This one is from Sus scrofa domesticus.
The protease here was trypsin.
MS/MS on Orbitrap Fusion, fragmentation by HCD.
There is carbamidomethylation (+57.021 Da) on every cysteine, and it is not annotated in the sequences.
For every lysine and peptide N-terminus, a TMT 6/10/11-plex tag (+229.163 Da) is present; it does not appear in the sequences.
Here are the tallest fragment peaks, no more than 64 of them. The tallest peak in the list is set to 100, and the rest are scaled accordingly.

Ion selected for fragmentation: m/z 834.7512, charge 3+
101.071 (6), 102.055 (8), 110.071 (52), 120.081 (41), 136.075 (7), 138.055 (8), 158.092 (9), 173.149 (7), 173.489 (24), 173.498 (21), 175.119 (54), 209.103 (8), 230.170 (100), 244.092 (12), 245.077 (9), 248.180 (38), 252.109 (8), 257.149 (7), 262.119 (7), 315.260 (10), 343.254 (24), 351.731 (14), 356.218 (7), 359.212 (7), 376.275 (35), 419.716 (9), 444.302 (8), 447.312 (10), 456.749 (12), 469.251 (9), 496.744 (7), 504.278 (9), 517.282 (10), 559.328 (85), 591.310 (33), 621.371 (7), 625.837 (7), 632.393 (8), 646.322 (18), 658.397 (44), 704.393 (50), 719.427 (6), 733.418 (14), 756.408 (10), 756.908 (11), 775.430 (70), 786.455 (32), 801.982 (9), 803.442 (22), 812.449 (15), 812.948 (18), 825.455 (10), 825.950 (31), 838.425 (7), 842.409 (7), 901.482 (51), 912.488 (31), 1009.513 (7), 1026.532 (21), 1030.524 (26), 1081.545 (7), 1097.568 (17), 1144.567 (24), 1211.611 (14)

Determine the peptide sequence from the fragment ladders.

For precursor m/z 834.7512 and charge 3+: neutral mass 2501.232 Da.

Start at 19.018 (water plus a proton) and follow the y series from the C-terminus:
y1 175.119: +156.101 = R
y ion 504.278: +329.159 = a stretch that the mass alone does not identify
y ion 591.310: +87.032 = S
y ion 704.393: +113.083 = L/I
y ion 775.430: +71.037 = A
y ion 912.488: +137.058 = H
y ion 1026.532: +114.044 = N
y ion 1097.568: +71.036 = A
y ion 1211.611: +114.043 = N
From the last y ion to the whole peptide (MH+): 1290.63 = a stretch that the mass alone does not identify

b ladder (N-terminus first), start = proton (1.007):
b1 343.254: +342.247 = L/I with the terminal +229.16
b2 444.302: +101.048 = T
b3 559.328: +115.026 = D
b4 658.397: +99.069 = V
b5 786.455: +128.058 = Q
b6 901.482: +115.027 = D
b7 1030.524: +129.042 = E
b8 1144.567: +114.043 = N

Between the cleavages of b 1144.567 and y 1211.611, by the precursor mass: 147.07 = F

So far the sequence reads LTDVQDENFNANHALS<gap 329.159>R, with masses in place of the unread parts. L = Leu or Ile.

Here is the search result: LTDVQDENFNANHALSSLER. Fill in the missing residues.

329.159 = SLE (calculated 329.159)
Its calculated mass is 2501.235 Da, and the precursor gives 2501.232.

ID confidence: confident
Peak assignments: 175.119 is y(1), 504.278 is y(4), 591.310 is y(5), 704.393 is y(6), 775.430 is y(7), 912.488 is y(8), 456.749 is y(8)++, 1026.532 is y(9), 1097.568 is y(10), 1211.611 is y(11), 343.254 is b(1), 444.302 is b(2), 559.328 is b(3), 658.397 is b(4), 786.455 is b(5), 901.482 is b(6), 1030.524 is b(7), 1144.567 is b(8), 158.092 is y(1)-NH3, 1009.513 is y(9)-NH3, 315.260 is a(1), 209.103 is int HA, 244.092 is int QD, 245.077 is int DE, 252.109 is int NH, 262.119 is int NF, 101.071 is imm(Q), 102.055 is imm(E), 110.071 is imm(H), 120.081 is imm(F), 230.170 is tag ion